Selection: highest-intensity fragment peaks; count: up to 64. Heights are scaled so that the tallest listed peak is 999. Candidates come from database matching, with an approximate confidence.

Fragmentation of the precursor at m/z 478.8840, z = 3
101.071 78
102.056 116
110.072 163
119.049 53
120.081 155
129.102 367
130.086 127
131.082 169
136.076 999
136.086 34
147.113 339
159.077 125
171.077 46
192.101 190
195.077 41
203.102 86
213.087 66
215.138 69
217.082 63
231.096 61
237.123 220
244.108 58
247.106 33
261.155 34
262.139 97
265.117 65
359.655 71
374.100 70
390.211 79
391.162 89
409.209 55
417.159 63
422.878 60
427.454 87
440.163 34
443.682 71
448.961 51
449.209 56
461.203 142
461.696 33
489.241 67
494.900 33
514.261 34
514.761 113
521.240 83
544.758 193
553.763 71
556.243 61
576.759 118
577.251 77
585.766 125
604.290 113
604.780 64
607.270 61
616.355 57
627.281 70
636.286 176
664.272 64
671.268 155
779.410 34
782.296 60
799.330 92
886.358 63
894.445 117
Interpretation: YTEM(ox)DYARAGNK [99%]
PTMs: oxidation on M4; Elemental formula: C60H91N17O22S; Backbone bonds with an ion: 8 of 11; Source protein: mRNA turnover protein 4 homolog (MRTO4, Q9UKD2); Residues: 119-130; Species: Homo sapiens; Observed mass: 1433.630 Da; Stretches of unproven order: A7-G10
What each peak is: 102.06 imm. E, 129.10 y1-H2O+, 130.09 y1-NH3+, 131.08 y2++, 136.08 imm. Y, 147.11 y1+, 203.10 int. TE-CO, 213.09 int. TE-H2O, 231.10 int. TE, 237.12 a2+, 247.11 b2-H2O+, 261.16 y2+, 265.12 b2+, 390.21 y7++, 489.24 y9-CH4SO++, 521.24 y9++, 553.76 y10-CH4SO++, 576.76 y10-H2O++, 577.25 y10-NH3++, 585.77 y10++, 604.29 y11-CH4SO++, 616.36 y6+, 627.28 y11-H2O++, 636.29 y11++, 779.41 y7+, 894.45 y8+

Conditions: The sample under study is from Homo sapiens. Recorded for this sample: material: colorectal tissue, microdissected cells (FFPE); clinical group: adenoma. Digestion enzyme: trypsin. The method of fragmentation was HCD.